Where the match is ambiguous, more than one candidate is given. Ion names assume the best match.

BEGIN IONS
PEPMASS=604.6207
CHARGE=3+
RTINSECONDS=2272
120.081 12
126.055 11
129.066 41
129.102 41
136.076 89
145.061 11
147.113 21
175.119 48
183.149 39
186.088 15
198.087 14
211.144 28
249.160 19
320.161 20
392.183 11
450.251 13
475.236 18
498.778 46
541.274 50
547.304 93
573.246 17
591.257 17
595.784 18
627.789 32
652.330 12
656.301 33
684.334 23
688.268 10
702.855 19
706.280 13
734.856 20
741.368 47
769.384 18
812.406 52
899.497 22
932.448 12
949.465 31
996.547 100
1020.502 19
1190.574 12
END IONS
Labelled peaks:
* 175.119 = y1 +R
* 450.251 = y4 +FAG
* 741.368 = y7 +GAY
* 812.406 = y8 +A
* 949.465 = y9 +H
* 475.236 = y9++
* 1020.502 = y10 +A
* 627.789 = y12++ +SM(ox)
* 734.856 = y14++ +TL
* 129.066 = b2 +GA
* 186.088 = b3 +G
* 1190.574 = y12-CH4SO
* 702.855 = y14-CH4SO++
* 145.061 = internal GS
* 120.081 = F immonium
* 136.076 = Y immonium
Peptide: GAGSATLSM(ox)AHAGAYFAGR (secure)
Modified residues: oxidation on M9
Error: -1.0 ppm
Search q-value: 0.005
Observed mass: 1810.840 Da
Order not fixed by the main ion series: G1-A2, S4-A5, T6-L7, S8-M9, G13-Y15, F16-G18

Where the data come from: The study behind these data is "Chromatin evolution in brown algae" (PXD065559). Experimental condition: organism: Undaria pinnatifida; medium: Provasoli enriched seawater; extract: acid-extracted histones, in-gel trypsin digest; method: Orbitrap Astral, data-dependent acquisition. Cleaved with trypsin. Peptide fragmentation: HCD.